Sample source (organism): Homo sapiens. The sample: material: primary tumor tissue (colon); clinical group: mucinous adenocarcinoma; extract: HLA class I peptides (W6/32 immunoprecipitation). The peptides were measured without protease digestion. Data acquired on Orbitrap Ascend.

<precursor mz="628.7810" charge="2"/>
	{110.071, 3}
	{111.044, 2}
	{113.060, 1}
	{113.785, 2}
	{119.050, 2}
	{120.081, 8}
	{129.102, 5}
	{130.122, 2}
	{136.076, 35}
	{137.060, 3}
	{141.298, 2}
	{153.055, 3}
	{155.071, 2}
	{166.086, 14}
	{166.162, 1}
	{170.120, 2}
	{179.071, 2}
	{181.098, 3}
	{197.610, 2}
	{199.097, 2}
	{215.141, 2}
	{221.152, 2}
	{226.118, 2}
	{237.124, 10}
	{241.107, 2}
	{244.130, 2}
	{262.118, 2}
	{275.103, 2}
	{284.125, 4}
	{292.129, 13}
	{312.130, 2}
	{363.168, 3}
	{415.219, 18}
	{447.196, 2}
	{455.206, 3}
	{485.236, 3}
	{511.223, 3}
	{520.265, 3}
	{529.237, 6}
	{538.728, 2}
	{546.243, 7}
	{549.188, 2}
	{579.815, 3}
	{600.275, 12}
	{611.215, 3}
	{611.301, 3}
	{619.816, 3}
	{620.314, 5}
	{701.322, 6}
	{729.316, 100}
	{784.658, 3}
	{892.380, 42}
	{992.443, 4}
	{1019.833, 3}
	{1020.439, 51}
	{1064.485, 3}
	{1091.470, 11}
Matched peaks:
m/z 120.081: F immonium
m/z 136.076: Y immonium
m/z 166.086: y1
m/z 237.124: y2
m/z 292.129: b5-NH3++
m/z 363.168: YQA internal
m/z 511.223: b4-H2O
m/z 529.237: b4
m/z 546.243: b9++
m/z 600.275: b5
m/z 701.322: a6
m/z 729.316: b6
m/z 892.380: b7
m/z 992.443: a8
m/z 1020.439: b8
m/z 1091.470: b9
Likeliest peptide: RQEDAEYQAF, very strong
Monoisotopic mass: 1255.5469 Da
Precursor error: +0.4 ppm
Cleavages seen: 6 of 9
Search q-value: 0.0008
Protein: Zinc finger CCCH-type with G patch domain-containing protein (ZGPAT, Q8N5A5)
Protein positions: 73-82